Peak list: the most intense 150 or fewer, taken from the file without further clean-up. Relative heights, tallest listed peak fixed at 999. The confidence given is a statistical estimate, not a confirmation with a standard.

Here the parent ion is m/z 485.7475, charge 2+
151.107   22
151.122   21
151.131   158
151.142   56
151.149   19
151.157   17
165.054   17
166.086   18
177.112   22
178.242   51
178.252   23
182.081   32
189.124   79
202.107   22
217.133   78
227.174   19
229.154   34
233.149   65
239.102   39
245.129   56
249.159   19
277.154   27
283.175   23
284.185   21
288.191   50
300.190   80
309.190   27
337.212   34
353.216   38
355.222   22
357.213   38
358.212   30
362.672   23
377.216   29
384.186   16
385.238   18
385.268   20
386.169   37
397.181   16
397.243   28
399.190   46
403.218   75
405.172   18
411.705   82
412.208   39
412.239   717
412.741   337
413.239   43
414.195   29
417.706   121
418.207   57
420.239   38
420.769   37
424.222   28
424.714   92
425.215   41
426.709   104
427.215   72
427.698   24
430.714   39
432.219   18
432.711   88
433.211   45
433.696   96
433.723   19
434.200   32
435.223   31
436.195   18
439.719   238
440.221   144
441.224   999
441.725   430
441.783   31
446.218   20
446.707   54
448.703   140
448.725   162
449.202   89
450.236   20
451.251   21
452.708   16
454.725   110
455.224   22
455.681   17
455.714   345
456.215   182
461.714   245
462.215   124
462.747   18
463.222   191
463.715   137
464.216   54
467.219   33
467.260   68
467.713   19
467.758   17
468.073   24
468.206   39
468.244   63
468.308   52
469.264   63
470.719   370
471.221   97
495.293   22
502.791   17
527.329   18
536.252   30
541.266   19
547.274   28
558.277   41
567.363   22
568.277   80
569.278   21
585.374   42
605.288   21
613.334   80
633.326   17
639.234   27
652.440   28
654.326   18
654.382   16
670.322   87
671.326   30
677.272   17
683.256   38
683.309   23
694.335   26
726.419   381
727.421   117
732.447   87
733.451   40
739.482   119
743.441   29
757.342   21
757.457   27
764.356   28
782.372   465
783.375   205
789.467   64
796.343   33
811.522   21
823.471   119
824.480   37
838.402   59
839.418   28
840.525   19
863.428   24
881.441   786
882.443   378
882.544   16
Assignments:
mz,ion
189.124,y2
288.191,y3
403.218,y4
547.274,y6
694.335,y7
277.154,b2
424.222,b3
568.277,b5
683.309,b6
782.372,b7
881.441,b8
764.356,b7-H2O
863.428,b8-H2O
249.159,a2
569.278,b5 13C
783.375,b7 13C
882.443,b8 13C
Assignment: YLFGSDVVA
Match probability: 0.99
Chemical formula: C46H67N9O14 | Theoretical neutral mass: 969.4807 Da | Precursor mass error: -0.3 ppm | Matched intensity: 19% | Bond coverage: 6 of 8 | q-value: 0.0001 | Source protein: Serine/threonine-protein phosphatase 4 catalytic subunit (PPP4C, P60510) | Position in protein: 215-223 | Neutral mass: 969.480 Da | Stretches of unproven order: Y1-L2, G4-S5

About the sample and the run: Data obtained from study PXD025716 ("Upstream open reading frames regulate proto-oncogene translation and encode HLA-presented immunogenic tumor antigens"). The sample was obtained from Homo sapiens. Sample details: material: CD34-enriched hematopoietic progenitor cells from mobilized blood; clinical group: benign (no hematological malignancy); extract: HLA class I peptides (W6/32 immunoaffinity); method: nano-LC-MS/MS, Orbitrap Fusion Lumos, CID, positive. The analysis was done without digesting the sample with a protease. Frag. method: CID.